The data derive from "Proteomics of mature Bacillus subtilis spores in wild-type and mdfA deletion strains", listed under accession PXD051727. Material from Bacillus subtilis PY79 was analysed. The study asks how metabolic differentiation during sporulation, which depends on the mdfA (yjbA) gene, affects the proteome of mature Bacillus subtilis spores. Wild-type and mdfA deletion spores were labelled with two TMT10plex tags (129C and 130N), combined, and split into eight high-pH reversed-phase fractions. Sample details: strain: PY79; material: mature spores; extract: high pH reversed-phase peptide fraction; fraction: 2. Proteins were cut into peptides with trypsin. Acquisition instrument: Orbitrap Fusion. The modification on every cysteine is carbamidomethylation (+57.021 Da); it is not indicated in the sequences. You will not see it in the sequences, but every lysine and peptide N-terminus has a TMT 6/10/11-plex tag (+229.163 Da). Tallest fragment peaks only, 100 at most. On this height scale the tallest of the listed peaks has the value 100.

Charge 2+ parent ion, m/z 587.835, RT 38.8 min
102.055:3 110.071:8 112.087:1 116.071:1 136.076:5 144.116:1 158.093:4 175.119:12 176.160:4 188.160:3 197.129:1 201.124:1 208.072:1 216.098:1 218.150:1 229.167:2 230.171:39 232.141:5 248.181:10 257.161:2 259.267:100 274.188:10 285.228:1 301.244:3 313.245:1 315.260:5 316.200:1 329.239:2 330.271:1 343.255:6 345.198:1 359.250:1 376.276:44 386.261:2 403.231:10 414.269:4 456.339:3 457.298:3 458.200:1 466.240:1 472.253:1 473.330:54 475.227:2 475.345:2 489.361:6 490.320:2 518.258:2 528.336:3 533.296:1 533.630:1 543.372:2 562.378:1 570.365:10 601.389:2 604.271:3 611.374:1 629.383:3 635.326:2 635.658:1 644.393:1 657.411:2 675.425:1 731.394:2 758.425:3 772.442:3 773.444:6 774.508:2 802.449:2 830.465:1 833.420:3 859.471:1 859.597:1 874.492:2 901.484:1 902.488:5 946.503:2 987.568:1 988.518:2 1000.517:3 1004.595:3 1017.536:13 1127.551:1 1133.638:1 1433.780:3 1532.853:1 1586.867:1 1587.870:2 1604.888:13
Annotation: 102.055: immonium E; 112.087: immonium R-NH3; 158.093: y1-NH3; 175.119: y1; 230.171: intact tag; 257.161: y2-NH3; 274.188: y2; 315.260: a1; 343.255: b1; 403.231: y3; 456.339: b2; 518.258: y4; 543.372: b3; 657.411: b4; 772.442: b5; 901.484: b6
Match: ILSNN(+0.98)EVR [fairly high]
Modified residues: deamidation on N5; Elemental formula: C47[13C]4H88N13[15N]O17; Theoretical neutral mass: 1173.6556 Da; Intensity explained: 21%; Bonds covered: 7 of 7; Protein's organism: Bacillus subtilis